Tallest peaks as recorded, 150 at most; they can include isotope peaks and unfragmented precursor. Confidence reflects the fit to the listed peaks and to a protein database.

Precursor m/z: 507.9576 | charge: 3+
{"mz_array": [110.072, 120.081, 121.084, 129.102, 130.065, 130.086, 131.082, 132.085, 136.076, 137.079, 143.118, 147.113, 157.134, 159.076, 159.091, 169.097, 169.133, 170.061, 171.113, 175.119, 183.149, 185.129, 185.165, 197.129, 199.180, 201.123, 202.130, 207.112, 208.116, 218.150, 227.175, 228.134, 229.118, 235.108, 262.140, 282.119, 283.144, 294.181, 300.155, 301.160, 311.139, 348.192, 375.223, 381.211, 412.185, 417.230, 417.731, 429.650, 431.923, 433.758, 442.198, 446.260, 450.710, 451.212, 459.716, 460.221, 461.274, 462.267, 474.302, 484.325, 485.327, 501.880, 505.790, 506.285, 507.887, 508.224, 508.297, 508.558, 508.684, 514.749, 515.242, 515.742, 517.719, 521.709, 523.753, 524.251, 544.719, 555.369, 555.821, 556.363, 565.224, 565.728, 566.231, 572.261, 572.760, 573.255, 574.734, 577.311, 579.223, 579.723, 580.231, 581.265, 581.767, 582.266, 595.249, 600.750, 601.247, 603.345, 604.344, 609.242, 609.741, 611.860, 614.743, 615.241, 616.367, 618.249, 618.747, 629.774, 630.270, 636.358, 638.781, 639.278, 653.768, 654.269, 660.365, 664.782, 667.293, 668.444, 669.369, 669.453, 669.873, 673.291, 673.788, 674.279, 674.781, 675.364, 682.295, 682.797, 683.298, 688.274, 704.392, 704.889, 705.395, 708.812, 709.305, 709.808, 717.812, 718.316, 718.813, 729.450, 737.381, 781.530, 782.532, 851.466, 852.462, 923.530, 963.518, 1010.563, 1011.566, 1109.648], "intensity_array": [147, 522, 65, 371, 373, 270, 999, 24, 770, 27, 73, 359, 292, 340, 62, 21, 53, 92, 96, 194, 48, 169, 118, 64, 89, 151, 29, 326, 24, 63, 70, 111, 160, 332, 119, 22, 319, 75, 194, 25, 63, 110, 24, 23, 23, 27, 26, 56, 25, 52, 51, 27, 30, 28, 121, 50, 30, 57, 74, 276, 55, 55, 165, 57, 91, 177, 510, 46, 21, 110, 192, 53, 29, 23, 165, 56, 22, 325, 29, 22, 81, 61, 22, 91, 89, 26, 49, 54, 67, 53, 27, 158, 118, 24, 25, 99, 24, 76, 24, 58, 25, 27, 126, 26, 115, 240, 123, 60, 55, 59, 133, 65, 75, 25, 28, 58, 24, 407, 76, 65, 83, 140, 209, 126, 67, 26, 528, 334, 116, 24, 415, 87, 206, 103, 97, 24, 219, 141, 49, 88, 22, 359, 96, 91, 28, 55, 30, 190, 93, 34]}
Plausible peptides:
#1 LADLVSGHLGIALDK	very strong, 99%
Mods: none
Elemental formula: C68H116N18O21
Precursor error: -3.5 ppm
Bonds covered: 12 of 14
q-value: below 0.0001
Protein match: Lon protease (lon, A1B832)
Position in protein: 163-177
Species: Paracoccus denitrificans
Annotation: 147.11: y1, 262.14: y2, 375.22: y3, 446.26: y4, 616.37: y6, 729.45: y7, 433.76: y8^2, 923.53: y9, 462.27: y9^2, 1010.56: y10, 505.79: y10^2, 611.86: y12^2, 669.37: y13^2, 185.13: b2, 300.16: b3, 963.52: b10, 129.10: y1-18, 130.09: y1-17, 603.35: y12-17^2, 660.37: y13-18^2, 157.13: a2, 110.07: H immonium, 301.16: b3 iso1, 669.87: y13^2 iso1, 1011.57: y10 iso1
Looks chimeric with: AYLLAPIVR/2 at m/z 508.32, with 175.12: y1, 235.11: b2, 348.19: b3, 461.27: b4, 484.33: y4, 668.44: y6, 781.53: y7

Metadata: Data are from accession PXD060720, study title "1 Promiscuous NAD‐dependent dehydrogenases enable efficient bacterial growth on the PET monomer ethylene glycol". The sample originates from Paracoccus denitrificans SD1. Recorded for this sample: material: cells. Proteins were proteolysed with trypsin. The fragmentation method was HCD, and the measurements were made on Orbitrap Exploris 480.